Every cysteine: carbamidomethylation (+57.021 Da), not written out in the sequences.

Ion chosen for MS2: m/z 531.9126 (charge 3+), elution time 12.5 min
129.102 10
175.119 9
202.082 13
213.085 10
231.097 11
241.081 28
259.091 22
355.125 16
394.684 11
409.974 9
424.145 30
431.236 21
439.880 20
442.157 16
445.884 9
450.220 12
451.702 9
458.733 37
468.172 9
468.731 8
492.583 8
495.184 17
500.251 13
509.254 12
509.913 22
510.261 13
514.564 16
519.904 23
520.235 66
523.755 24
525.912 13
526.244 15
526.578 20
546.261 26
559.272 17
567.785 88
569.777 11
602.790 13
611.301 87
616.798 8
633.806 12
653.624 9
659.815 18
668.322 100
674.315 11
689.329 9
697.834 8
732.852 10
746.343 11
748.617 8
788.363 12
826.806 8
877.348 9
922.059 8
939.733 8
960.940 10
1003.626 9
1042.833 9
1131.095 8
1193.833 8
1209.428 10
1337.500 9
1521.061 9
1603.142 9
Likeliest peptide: EENSAFKNQDQQR - 99%
PTMs: none; Chemical formula: C64H100N22O26; Mass error: -1.2 ppm; Intensity explained: 57%; Cleavages seen: 9 of 12; Observed mass: 1592.716 Da; Order not shown by the fragments: A5-F6
Labelled peaks: [(175.119, "y1"), (202.082, "internal NS"), (231.097, "a2"), (241.081, "b2-H2O"), (259.091, "b2"), (355.125, "b3-H2O"), (394.684, "y6++"), (431.236, "y3"), (442.157, "b4-H2O"), (445.884, "y11+++"), (450.220, "y7-NH3++"), (451.702, "b8-H2O++"), (458.733, "y7++"), (523.755, "y8-NH3++"), (525.912, "precursor-H2O+++"), (526.244, "precursor-H2O+++ 13C"), (526.578, "precursor-H2O+++ 13C2"), (546.261, "y4"), (559.272, "y9-NH3++"), (567.785, "y9++"), (602.790, "y10-NH3++"), (611.301, "y10++"), (659.815, "y11-NH3++"), (668.322, "y11++"), (674.315, "y5"), (788.363, "y6")]

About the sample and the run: Experimental condition: run type: standard. Acquired with HCD fragmentation. The sample consists of synthetic peptides.